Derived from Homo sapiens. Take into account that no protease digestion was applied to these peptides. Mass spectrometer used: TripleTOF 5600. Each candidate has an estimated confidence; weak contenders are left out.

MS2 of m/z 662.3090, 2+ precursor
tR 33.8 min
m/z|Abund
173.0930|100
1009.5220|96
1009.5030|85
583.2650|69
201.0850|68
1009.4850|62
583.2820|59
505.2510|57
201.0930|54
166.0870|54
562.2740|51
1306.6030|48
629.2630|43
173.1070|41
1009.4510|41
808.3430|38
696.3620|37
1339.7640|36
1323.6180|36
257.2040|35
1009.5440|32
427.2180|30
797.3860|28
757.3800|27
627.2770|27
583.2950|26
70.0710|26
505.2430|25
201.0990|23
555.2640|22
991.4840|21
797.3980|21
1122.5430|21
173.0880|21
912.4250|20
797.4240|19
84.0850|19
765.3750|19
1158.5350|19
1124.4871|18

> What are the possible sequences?
1. AENPDTIKDSSF	secure, 99%

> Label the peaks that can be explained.
y(1) = 166.0870, y(5) = 583.2650, y(6) = 696.3620, y(7) = 797.3980, y(8) = 912.4250, y(9) = 1009.4850, y(9) 2+ = 505.2430, y(10) 2+ = 562.2740, b(2) = 201.0850, b(11) = 1158.5350, y(9)-H2O = 991.4840, a(2) = 173.0930, internal PDTI = 427.2180

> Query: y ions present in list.
y1, y5, y6, y7, y8, y9 and y10.

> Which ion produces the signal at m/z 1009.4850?
At m/z 1009.4850 the ion is y(9), which denotes the last 9 residues (PDTIKDSSF), charge 1+.

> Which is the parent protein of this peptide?
C2 domain-containing protein 3 (C2CD3, Q4AC94), residues 244 to 255.